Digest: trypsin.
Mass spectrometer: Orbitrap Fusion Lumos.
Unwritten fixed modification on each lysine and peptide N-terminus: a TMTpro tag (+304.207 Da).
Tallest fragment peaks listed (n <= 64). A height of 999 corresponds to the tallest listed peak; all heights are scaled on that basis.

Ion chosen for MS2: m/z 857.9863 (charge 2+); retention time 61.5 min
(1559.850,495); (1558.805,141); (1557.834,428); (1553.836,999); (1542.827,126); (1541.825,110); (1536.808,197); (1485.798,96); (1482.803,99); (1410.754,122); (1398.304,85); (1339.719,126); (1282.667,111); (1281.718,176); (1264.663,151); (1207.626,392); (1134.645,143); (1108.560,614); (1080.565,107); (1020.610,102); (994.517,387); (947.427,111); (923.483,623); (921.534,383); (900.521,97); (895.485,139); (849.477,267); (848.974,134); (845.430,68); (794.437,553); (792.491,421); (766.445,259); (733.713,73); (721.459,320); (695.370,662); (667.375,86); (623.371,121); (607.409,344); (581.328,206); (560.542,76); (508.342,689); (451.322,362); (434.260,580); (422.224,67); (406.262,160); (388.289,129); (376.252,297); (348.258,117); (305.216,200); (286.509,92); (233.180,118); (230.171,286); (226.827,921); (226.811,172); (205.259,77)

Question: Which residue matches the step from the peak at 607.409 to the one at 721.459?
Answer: Gap 114.050: asparagine (N), residue mass 114.043.

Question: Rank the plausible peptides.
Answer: EFNVEANVGK
Assignment confidence: 0.99

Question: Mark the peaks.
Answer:
451.322 → y1
508.342 → y2
607.409 → y3
721.459 → y4
792.491 → y5
921.534 → y6
1020.610 → y7
1134.645 → y8
1281.718 → y9
434.260 → b1
581.328 → b2
695.370 → b3
794.437 → b4
923.483 → b5
994.517 → b6
1108.560 → b7
1207.626 → b8
1264.663 → b9
406.262 → a1
667.375 → a3
766.445 → a4
895.485 → a5
1080.565 → a7
848.974 → prec-H2O++
849.477 → prec-NH3++
305.216 → whole tag

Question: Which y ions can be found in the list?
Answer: y1, y2, y3, y4, y5, y6, y7, y8 and y9.

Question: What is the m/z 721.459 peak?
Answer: Ion y4 is the peak at m/z 721.459: the last 4 residues (NVGK), charge 1+.

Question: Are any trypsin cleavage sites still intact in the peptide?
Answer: None were missed.

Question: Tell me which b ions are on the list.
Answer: b1, b2, b3, b4, b5, b6, b7, b8 and b9.